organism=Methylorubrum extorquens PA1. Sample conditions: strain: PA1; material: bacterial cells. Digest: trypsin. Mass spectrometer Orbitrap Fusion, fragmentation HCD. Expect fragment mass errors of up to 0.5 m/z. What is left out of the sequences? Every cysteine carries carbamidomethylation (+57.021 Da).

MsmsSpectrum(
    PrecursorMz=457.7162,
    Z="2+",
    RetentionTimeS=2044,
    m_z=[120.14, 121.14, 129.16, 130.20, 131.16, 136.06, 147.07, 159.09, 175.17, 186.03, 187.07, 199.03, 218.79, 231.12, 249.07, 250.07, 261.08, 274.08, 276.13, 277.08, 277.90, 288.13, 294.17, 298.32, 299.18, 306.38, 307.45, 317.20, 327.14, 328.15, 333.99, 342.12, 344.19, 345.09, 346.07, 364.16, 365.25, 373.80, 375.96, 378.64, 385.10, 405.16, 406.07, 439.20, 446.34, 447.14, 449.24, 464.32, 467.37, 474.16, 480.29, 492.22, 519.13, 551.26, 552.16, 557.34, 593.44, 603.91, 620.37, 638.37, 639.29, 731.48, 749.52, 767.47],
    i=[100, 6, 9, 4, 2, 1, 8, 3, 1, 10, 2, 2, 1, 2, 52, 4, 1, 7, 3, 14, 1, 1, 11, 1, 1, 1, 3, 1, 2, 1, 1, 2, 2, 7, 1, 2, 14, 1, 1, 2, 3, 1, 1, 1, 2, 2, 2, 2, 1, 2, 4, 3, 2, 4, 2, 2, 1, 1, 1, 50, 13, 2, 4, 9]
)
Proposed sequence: FESADAFK, probability 99%
PTMs: none
Theoretical neutral mass: 913.4181 Da
Backbone bonds with an ion: 7 of 7
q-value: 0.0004
Residues the ladder does not order: none
Ions assigned:
147.07  y1
294.17  y2
365.25  y3
480.29  y4
551.26  y5
638.37  y6
767.47  y7
277.08  b2
129.16  y1-H2O
249.07  a2
552.16  y5 iso1
639.29  y6 iso1